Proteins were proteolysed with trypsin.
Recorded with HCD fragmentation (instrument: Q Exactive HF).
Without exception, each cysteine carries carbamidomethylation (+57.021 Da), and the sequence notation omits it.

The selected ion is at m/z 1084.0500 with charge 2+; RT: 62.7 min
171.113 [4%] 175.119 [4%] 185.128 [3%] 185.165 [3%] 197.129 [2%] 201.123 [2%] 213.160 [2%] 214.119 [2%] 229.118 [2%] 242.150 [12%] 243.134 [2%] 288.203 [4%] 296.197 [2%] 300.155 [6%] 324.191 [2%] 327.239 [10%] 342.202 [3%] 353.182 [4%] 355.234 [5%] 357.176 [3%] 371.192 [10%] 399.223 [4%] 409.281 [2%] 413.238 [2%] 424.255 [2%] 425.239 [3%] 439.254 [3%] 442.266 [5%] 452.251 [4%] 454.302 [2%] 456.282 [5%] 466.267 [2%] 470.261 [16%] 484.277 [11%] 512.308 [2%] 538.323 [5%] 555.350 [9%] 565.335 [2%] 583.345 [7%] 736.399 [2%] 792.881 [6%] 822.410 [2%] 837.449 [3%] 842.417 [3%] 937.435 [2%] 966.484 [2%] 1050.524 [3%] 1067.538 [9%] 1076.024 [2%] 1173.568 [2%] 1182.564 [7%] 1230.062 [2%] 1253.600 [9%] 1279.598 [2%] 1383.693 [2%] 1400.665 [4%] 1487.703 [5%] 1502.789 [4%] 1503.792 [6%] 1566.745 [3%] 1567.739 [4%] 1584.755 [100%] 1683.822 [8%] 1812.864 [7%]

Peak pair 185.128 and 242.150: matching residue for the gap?
The gap equals 57.022 and corresponds to glycine (G), which has a residue mass of 57.021.

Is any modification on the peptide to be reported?
No, there is none to report.

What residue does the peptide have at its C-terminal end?
Arginine, R.

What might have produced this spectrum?
1) LAGIEVPSFADTETTFAELR - confident, 99%

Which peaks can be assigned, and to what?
{"171.11": "internal GI", "175.12": "y1", "185.13": "b2", "197.13": "internal VP", "201.12": "internal EV-CO", "229.12": "internal EV", "242.15": "b3", "243.13": "internal IE", "288.20": "y2", "300.16": "internal GIE", "324.19": "internal IEV-H2O", "327.24": "a4", "342.20": "internal IEV", "355.23": "b4", "371.19": "internal AGIE", "399.22": "internal GIEV", "439.25": "internal IEVP", "456.28": "a5", "466.27": "b5-H2O", "484.28": "b5", "555.35": "a6", "565.34": "b6-H2O", "583.35": "b6", "736.40": "y6", "792.88": "y14^2", "837.45": "y7", "842.42": "y15^2", "966.48": "y8", "1067.54": "y9", "1182.56": "y10", "1253.60": "y11", "1400.67": "y12", "1487.70": "y13", "1566.75": "y14-H2O", "1567.74": "y14-NH3", "1584.76": "y14", "1683.82": "y15", "1812.86": "y16"}

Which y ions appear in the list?
y1, y2, y6, y7, y8, y9, y10, y11, y12, y13, y14, y15 and y16.

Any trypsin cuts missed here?
No site was missed.